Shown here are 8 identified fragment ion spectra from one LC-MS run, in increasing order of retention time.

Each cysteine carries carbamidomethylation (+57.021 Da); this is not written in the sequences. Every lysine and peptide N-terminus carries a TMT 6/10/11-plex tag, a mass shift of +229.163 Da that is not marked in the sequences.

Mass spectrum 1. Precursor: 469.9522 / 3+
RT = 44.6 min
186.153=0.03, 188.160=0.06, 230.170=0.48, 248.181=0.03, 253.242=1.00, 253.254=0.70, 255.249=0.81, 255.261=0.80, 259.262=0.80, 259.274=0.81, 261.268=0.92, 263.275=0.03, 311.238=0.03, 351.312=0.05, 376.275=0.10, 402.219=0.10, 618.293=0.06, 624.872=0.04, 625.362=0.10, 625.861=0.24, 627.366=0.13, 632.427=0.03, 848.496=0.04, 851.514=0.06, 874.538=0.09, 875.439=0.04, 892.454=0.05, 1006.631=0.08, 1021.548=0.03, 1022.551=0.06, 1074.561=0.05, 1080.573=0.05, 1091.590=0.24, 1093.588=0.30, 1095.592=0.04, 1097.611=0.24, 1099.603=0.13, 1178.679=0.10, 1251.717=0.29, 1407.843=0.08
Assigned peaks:
- 376.275: y1 +K
- 1006.631: y5
- 402.219: b2 +GD
- 618.293: b4 +SE
- 1407.843: p
- 230.170: tag ion
Peptide call: GDSEGKK
Assignment confidence: high

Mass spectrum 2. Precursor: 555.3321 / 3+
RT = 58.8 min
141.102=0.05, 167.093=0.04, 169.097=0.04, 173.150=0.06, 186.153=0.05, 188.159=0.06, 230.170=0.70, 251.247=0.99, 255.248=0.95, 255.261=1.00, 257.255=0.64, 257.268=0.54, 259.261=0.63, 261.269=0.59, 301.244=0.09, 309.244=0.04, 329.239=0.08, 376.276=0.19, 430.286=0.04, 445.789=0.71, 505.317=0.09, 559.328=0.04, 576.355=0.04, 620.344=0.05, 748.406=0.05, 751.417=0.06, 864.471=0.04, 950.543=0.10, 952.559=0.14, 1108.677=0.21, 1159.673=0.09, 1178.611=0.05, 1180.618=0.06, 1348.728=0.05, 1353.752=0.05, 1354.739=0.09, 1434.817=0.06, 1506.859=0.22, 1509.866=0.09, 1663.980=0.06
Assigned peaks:
- 376.276: y1 +K
- 505.317: y2 +E
- 620.344: y3 +D
- 748.406: y4 +Q
- 329.239: b1 +V
- 430.286: b2 +T
- 559.328: b3 +E
- 1159.673: b6 +KQD
- 301.244: a1
- 1663.980: p
- 230.170: tag ion
Peptide call: VTEKQDEK
Assignment confidence: high

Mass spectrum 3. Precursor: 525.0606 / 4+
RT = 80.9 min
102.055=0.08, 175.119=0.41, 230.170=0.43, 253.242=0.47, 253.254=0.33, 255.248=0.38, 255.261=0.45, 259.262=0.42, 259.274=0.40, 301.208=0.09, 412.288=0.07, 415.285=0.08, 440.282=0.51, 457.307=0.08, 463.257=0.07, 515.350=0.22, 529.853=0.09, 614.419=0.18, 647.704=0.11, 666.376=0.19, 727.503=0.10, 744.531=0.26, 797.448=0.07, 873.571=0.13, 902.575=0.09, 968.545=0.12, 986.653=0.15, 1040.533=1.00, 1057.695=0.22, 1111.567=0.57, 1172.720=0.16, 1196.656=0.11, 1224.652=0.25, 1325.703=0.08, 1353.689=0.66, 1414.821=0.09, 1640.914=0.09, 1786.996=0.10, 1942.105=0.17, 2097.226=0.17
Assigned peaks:
- 175.119: y1 +R
- 744.531: y4 +IVK
- 873.571: y5 +E
- 986.653: y6 +L
- 1057.695: y7 +A
- 1172.720: y8 +D
- 1414.821: y10 +NQ
- 1640.914: y12 +PE
- 301.208: b1 +A
- 457.307: b2 +R
- 797.448: b5 +PEN
- 463.257: b6++ +Q
- 1040.533: b7 +D
- 1111.567: b8 +A
- 1224.652: b9 +L
- 1353.689: b10 +E
- 515.350: y2-NH3
- 614.419: y3-NH3
- 727.503: y4-NH3
- 440.282: b2-NH3
- 666.376: b4-NH3
- 1196.656: a9
- 1325.703: a10
- 2097.226: p
- 102.055: Imm-E
- 230.170: tag ion
Peptide call: ARPENQDALEIVKR
Assignment confidence: very high

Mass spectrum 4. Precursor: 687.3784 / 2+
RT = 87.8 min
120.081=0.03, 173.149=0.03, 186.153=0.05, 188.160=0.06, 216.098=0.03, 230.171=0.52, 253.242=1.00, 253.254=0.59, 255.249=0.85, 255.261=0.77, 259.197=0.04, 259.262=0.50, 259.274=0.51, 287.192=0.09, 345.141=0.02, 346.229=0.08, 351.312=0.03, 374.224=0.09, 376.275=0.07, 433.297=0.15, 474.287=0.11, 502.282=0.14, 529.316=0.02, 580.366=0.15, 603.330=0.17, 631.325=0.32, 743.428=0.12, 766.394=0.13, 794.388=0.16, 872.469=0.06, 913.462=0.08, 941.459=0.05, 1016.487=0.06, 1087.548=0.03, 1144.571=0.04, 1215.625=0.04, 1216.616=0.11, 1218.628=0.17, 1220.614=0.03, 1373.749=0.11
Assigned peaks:
- 376.275: y1 +K
- 433.297: y2 +G
- 580.366: y3 +F
- 743.428: y4 +Y
- 872.469: y5 +E
- 287.192: b1 +G
- 374.224: b2 +S
- 502.282: b3 +Q
- 631.325: b4 +E
- 794.388: b5 +Y
- 941.459: b6 +F
- 259.197: a1
- 346.229: a2
- 474.287: a3
- 603.330: a4
- 766.394: a5
- 913.462: a6
- 1373.749: p
- 345.141: internal SQE
- 120.081: Imm-F
- 230.171: tag ion
Peptide call: GSQEYFGK
Assignment confidence: very high

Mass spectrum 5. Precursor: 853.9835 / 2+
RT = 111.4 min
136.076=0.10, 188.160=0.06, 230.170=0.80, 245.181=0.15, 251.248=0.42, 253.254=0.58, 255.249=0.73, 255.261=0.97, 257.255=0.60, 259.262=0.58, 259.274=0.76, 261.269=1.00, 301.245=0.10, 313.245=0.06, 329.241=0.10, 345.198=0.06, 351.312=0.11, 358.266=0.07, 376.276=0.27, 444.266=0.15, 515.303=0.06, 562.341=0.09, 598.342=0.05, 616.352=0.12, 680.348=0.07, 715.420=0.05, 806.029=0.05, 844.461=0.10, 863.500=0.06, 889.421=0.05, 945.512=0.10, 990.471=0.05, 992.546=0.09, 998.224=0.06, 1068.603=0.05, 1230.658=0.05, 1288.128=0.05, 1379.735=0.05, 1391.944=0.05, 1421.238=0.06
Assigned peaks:
- 376.276: y1 +K
- 562.341: y3 +GE
- 863.500: y6 +TSL
- 992.546: y7 +E
- 329.241: b1 +V
- 444.266: b2 +D
- 515.303: b3 +A
- 616.352: b4 +T
- 715.420: b5 +V
- 844.461: b6 +E
- 945.512: b7 +T
- 358.266: y1-H2O
- 598.342: b4-H2O
- 301.245: a1
- 230.170: tag ion
Peptide call: VDATVETSLGEK
Assignment confidence: high

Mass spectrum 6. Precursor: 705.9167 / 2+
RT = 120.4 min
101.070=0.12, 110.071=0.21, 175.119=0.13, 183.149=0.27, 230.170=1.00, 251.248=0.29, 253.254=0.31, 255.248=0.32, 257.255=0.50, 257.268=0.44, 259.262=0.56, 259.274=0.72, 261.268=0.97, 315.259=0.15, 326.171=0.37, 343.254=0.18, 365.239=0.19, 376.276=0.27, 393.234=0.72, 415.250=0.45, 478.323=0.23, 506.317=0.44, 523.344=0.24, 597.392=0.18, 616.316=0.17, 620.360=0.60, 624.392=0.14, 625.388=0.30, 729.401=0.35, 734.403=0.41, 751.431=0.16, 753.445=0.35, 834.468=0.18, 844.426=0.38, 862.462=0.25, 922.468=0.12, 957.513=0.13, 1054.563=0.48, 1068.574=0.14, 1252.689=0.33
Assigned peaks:
- 376.276: y1 +K
- 834.468: y5
- 1068.574: y7 +FS
- 343.254: b1 +I
- 922.468: b6
- 315.259: a1
- 230.170: tag ion
Peptide call: IFSESELK
Assignment confidence: high
Looks chimeric with: YINNQPTPIDIVNNNR, 3+, precursor 705.38. Ions: y1 175.119, b2 506.317, y5 616.316, b3 620.360, y6 729.401, b4 734.403, y7 844.426, b5 862.462, y8 957.513, y9 1054.563

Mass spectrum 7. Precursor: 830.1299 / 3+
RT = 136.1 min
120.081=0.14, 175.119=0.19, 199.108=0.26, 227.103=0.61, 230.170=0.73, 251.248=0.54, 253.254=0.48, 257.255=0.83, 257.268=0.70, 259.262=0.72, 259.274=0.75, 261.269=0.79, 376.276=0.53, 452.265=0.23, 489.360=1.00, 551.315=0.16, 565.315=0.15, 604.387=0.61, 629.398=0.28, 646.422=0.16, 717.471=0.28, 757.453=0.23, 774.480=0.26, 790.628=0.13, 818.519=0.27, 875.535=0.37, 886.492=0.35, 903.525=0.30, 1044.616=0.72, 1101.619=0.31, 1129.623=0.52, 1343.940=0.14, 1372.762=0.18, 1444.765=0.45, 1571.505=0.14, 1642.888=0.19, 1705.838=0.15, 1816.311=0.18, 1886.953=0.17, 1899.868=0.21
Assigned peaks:
- 376.276: y1 +K
- 489.360: y2 +L
- 604.387: y3 +D
- 717.471: y4 +L
- 818.519: y5 +T
- 1044.616: y7 +PE
- 646.422: b3 +RLF
- 774.480: b4 +Q
- 903.525: b5 +E
- 452.265: b5++
- 1129.623: b7 +PE
- 565.315: b7++
- 1444.765: b10 +VTD
- 629.398: b3-NH3
- 757.453: b4-NH3
- 886.492: b5-NH3
- 875.535: a5
- 1101.619: a7
- 199.108: internal EP-CO
- 227.103: internal EP
- 120.081: Imm-F
- 230.170: tag ion
Peptide call: RLFQEPEVTDPETLDLK
Assignment confidence: very high

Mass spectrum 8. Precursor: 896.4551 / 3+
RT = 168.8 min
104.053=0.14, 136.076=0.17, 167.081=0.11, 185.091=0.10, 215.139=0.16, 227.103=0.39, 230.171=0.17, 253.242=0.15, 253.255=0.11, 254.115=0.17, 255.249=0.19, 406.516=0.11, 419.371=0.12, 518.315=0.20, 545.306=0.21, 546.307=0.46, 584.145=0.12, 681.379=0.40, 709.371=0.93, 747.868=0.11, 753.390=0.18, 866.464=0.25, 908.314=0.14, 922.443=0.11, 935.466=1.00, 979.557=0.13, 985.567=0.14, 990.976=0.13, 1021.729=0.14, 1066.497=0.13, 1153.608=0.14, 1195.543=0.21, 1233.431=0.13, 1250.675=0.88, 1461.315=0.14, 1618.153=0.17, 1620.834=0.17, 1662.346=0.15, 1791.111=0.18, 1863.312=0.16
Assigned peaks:
- 753.390: y6
- 866.464: y7 +L
- 979.557: y8 +L
- 1153.608: y10 +SS
- 1250.675: y11 +P
- 546.307: b4
- 709.371: b5 +Y
- 935.466: b7 +PE
- 1066.497: b8 +M
- 1195.543: b9 +E
- 518.315: a4
- 681.379: a5
- 167.081: internal PS-H2O
- 185.091: internal PS
- 227.103: internal PE
- 104.053: Imm-M
- 136.076: Imm-Y
- 230.171: tag ion
Peptide call: GTGTYPEMEIEPSSLLSLSYQR
Assignment confidence: high

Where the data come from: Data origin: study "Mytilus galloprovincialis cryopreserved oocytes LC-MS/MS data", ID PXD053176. This sample is of Mytilus galloprovincialis origin. Conditions of this sample: material: oocytes; multiplexed conditions: seawater control, DMSO 1.5 M, ethylene glycol 1.5 M, each cryoprotectant with flash freezing or monitored slow freezing; fraction: 4. Enzyme: trypsin. The instrument used was LTQ Orbitrap Elite.